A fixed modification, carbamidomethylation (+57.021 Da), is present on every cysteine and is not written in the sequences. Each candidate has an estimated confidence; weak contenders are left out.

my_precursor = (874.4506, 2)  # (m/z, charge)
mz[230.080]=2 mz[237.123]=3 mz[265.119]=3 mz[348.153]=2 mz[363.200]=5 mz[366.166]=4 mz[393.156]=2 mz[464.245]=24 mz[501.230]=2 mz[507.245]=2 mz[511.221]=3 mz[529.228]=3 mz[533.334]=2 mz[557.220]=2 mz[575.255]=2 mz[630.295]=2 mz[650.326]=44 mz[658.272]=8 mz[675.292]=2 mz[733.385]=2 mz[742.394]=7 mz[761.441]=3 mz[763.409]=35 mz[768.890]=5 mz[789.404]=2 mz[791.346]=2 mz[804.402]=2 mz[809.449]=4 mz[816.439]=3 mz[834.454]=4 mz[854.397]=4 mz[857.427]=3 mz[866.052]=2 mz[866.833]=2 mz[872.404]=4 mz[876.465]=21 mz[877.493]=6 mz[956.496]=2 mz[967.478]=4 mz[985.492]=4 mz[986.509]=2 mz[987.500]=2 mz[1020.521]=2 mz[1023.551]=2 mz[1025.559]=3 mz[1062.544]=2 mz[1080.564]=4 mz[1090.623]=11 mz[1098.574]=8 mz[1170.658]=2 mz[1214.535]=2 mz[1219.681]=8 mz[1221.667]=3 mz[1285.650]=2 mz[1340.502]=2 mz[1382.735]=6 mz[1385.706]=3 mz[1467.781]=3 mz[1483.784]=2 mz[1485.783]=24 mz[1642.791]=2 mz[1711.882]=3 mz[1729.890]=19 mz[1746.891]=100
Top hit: TYTYEK(+86.04)LLWTTSR, probability 90%
Elemental formula: C81H122N18O25 | Matched intensity: 45% | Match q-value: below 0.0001 | From protein: Catenin beta-1 (Ctnnb1, Q02248) | Location: 330-342 | Neutral mass: 1746.887 Da | Order not fixed by the main ion series: T1-Y2, T11-R13
Peak labels:
ion	m/z
a_2	237.123
b_2	265.119
b_3-H2O	348.153
y_3	363.200
b_3	366.166
y_4	464.245
int YEK(+86.04)	507.245
b_4-H2O	511.221
b_4	529.228
y_5	650.326
b_5	658.272
y_11-H2O^2	733.385
y_11^2	742.394
y_6	763.409
b_6-H2O	854.397
b_6	872.404
b_7-H2O	967.478
b_7	985.492
b_8-H2O	1080.564
y_8	1090.623
b_8	1098.574
y_9	1219.681
y_10	1382.735
b_10	1385.706
y_11	1483.784

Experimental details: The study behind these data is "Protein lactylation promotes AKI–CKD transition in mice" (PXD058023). This one is from Mus musculus. Conditions of this sample: material: kidney. For digestion, trypsin was used. Spectra from timsTOF Pro. Fragment m/z values are singly charged equivalents where a charge could be assigned, and as recorded otherwise.